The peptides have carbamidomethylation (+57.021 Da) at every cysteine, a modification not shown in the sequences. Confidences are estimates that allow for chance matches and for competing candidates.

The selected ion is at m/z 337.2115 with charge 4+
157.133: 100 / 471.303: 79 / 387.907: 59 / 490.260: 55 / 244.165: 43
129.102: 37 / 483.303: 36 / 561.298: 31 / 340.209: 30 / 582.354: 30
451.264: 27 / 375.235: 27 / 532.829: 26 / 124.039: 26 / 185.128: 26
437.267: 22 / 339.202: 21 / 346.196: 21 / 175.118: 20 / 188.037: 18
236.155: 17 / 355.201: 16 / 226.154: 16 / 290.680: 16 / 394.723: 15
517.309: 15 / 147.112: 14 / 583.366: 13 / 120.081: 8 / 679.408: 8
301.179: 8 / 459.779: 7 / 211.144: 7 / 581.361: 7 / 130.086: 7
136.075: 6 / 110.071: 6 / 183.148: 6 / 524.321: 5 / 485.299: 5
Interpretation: ALPTRKPPLQPK
Match confidence: 99%
Mods: none
Calculated monoisotopic mass: 1344.8242 Da
Error: -5.4 ppm
Cleavages seen: 6 of 11
Source protein: Cyclic AMP-dependent transcription factor ATF-6 beta (ATF6B, Q99941)
Residues the ladder does not order: A1-L2, T4-K6, P8-Q10
Fragment assignments: y1-H2O at 129.102, y1-NH3 at 130.086, y1 at 147.112, a2 at 157.133, int. LP-CO at 183.148, b2 at 185.128, int. LP at 211.144, y2-H2O at 226.154, y2 at 244.165, int. PLQ at 339.202, y6(2+) at 340.209, y3-NH3 at 355.201, y10(3+) at 387.907, int. PTRK at 483.303, y9-NH3(2+) at 524.321, y9(2+) at 532.829, y10(2+) at 581.361, y5 at 582.354, y6 at 679.408

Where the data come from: Species: Homo sapiens. Proteolytic enzyme: trypsin. Which fragmentation method? HCD.